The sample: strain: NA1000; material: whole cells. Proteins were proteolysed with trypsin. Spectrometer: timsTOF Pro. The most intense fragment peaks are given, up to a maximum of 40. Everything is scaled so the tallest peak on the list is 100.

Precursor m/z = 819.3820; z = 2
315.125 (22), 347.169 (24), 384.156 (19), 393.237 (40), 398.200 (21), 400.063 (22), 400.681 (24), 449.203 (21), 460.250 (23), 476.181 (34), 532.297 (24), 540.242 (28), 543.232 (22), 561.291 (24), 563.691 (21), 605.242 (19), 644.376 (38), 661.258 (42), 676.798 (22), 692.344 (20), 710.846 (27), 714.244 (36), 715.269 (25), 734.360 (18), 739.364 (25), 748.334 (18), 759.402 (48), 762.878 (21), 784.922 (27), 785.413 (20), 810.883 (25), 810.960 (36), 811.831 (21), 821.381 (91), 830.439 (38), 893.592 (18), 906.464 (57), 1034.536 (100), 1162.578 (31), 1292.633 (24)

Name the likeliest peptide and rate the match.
{"M(ox)AQEQGAFDIADVAR": "99%"}

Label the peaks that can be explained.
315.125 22 ?
347.169 24 ?
384.156 19 ?
393.237 40 ?
398.200 21 ?
400.063 22 ?
400.681 24 ?
449.203 21 ?
460.250 23 y4+
476.181 34 b4+
532.297 24 ?
540.242 28 b5-CH4SO+
543.232 22 ?
561.291 24 ?
563.691 21 ?
605.242 19 ?
644.376 38 y6+
661.258 42 b6+
676.798 22 ?
692.344 20 ?
710.846 27 ?
714.244 36 ?
715.269 25 b7-NH3+
734.360 18 ?
739.364 25 ?
748.334 18 ?
759.402 48 y7+
762.878 21 ?
784.922 27 ?
785.413 20 ?
810.883 25 prec-NH3++
810.960 36 ?
811.831 21 ?
821.381 91 ?
830.439 38 ?
893.592 18 ?
906.464 57 y8+
1034.536 100 y10+
1162.578 31 y11+
1292.633 24 ?

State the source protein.
Nucleoside triphosphate pyrophosphohydrolase (CCNA_01821, A0A0H3C8A3), residues 86 to 100.

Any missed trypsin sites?
Missed sites: 0.